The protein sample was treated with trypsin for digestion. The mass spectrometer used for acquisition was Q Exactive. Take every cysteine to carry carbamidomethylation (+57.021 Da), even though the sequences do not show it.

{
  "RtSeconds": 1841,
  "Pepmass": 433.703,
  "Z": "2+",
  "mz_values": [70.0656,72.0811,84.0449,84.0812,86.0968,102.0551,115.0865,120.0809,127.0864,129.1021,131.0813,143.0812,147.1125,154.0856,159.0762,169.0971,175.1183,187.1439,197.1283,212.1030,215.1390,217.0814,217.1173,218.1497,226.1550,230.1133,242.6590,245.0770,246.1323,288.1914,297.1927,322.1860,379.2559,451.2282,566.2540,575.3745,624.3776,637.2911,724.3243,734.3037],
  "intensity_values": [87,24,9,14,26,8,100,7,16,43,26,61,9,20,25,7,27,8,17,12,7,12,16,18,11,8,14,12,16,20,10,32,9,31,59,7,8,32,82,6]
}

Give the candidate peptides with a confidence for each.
{"AASADEFR": "99%"}

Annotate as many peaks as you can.
115.0865 is a2; 724.3243 is y6; 143.0812 is b2; 566.2540 is y4; 637.2911 is y5; 322.1860 is y2; 451.2282 is y3; 175.1183 is y1; 131.0813 is int(AS-CO); 159.0762 is int(AS); 212.1030 is b3-H2O; 217.0814 is int(DE-CO); 245.0770 is int(DE); 84.0449 is Imm-E-H2O; 102.0551 is Imm-E; 230.1133 is b3; 120.0809 is Imm-F

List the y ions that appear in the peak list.
y1, y2, y3, y4, y5 and y6.

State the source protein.
Uncharacterized protein (RAM_26655, A0A9R0P038), residues 9 to 16.